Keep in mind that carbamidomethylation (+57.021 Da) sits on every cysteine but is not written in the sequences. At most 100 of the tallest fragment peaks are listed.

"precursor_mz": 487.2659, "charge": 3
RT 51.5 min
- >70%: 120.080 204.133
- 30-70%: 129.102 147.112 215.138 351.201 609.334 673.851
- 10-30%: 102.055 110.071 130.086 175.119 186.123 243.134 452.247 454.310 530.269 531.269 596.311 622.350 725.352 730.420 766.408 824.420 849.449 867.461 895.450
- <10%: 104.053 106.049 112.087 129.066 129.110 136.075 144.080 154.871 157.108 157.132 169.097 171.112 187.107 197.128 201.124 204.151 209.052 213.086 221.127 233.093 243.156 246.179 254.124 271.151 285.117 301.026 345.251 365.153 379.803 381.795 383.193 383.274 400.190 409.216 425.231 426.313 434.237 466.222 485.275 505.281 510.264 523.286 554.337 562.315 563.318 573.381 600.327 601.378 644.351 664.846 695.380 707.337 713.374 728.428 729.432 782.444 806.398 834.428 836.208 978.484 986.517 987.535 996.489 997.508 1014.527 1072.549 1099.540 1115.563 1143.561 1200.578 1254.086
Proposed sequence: IEGGRIPDVATFGK
Assignment confidence: high
Close rivals: none found
PTMs: none
Theoretical neutral mass: 1458.7831 Da
Error: -4.9 ppm
From protein: Helix-turn-helix domain protein (NITMOv2_2937, A0A0K2GFG3)
Position in protein: 39-52
Taxon: Nitrospira moscoviensis
Neutral mass: 1458.776 Da
Fragment matches: 102.055 imm E | 112.087 imm R-NH3 | 120.080 imm F | 129.102 y1-H2O | 130.086 y1-NH3 | 147.112 y1 | 171.112 VA internal | 186.123 y2-H2O | 187.107 y2-NH3 | 204.133 y2 | 213.086 PD internal | 215.138 a2 | 243.134 b2 | 271.151 GGR internal | 351.201 y3 | 383.193 PDVA internal | 400.190 EGGR internal | 434.237 y4-H2O | 452.247 y4 | 505.281 y5-H2O | 523.286 y5 | 600.327 y12-H2O^2 | 609.334 y12^2 | 622.350 y6 | 664.846 y13-H2O^2 | 673.851 y13^2 | 834.428 y8

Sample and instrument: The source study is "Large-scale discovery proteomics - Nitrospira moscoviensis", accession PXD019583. In terms of species, the sample is from Nitrospira moscoviensis. Proteins were proteolysed with trypsin. Instrument of acquisition: Q Exactive.